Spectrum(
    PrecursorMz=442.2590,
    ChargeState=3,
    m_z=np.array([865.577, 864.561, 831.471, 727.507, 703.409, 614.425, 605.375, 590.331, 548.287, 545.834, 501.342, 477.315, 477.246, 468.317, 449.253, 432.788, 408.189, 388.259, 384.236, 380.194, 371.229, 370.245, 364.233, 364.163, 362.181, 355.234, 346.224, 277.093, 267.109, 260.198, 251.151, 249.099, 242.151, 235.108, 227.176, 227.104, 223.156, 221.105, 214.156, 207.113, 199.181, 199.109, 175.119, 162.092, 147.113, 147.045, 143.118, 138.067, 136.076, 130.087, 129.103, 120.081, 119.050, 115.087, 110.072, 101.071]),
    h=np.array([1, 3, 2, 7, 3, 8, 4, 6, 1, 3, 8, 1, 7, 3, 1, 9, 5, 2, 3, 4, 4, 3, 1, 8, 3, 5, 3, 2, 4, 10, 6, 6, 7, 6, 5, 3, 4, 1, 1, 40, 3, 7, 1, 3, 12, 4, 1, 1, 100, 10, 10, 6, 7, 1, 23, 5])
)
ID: YAPEHLILQIK (confidence 99%)
Mods: none; Elemental formula: C63H101N15O16; Theoretical neutral mass: 1323.7551 Da; Share of listed intensity explained: 86%; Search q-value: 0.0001; Taxon: Neurospora crassa; Measured neutral mass: 1323.755 Da; Order not shown by the fragments: Y1-A2, P3-E4
Fragment annotation:
147.11: y1
260.20: y2
388.26: y3
501.34: y4
614.43: y5
727.51: y6
864.56: y7
432.79: y7^2
545.83: y9^2
235.11: b2
129.10: y1-18
130.09: y1-17
370.25: y3-18
371.23: y3-17
207.11: a2
199.11: internal PE-28
199.18: internal LI-28
214.16: internal LQ-28
223.16: internal HL-28
227.10: internal PE
227.18: internal LI
242.15: internal LQ
249.10: internal EH-18
251.15: internal HL
267.11: internal EH
355.23: internal ILQ
362.18: internal EHL-18
364.16: internal PEH
364.23: internal HLI
380.19: internal EHL
468.32: internal LILQ
477.25: internal PEHL
590.33: internal PEHLI
101.07: imm Q
110.07: imm H
136.08: imm Y

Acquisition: Derived from Neurospora crassa. The sample: strain: FGSC 2489; genotype: wild type; medium: Vogel's salts, pre-grown on 2% sucrose; treatment: D-xylose; dose: 2 mM; time: 2 minute. The digest was prepared with trypsin. MS instrument: Q Exactive.